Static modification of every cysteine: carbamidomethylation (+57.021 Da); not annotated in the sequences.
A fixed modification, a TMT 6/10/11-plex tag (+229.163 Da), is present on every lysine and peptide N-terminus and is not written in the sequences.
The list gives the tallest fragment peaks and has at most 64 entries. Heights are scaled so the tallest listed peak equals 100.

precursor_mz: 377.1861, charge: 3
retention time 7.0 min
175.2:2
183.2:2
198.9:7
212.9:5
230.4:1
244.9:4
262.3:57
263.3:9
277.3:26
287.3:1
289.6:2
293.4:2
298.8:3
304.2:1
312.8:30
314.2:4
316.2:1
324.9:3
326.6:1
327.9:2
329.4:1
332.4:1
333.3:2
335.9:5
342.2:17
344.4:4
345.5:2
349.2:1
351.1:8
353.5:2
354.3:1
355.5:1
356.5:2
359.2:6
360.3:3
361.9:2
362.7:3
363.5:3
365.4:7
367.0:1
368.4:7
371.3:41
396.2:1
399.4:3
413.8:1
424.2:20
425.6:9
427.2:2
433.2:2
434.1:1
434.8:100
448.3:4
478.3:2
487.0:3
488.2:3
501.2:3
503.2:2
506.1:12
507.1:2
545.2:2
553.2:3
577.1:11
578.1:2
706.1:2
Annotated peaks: 175.2 y_1; 262.3 y_2; 506.1 y_4; 577.1 y_5; 706.1 y_6; 424.2 b_2; 553.2 b_3; 277.3 b_3 2+; 312.8 b_4 2+; 434.8 b_6 2+; 478.3 b_7 2+; 425.6 b_6-H2O 2+; 371.3 precursor-H2O 3+; 507.1 y_4 M+1; 578.1 y_5 M+1
ID: GHEAEDSR, probability 99%
Modified residues: only the fixed ones
Chemical formula: C42[13C]4H73N14[15N]O18
Share of listed intensity explained: 66%
Order not shown by the fragments: G1-H2, E5-D6

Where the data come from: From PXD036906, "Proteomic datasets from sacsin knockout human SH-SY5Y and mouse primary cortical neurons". The sample analysed here came from Mus musculus. enzyme=trypsin. Note that fragmentation was by CID. Fragments were measured at unit resolution, so match them within 0.5 m/z.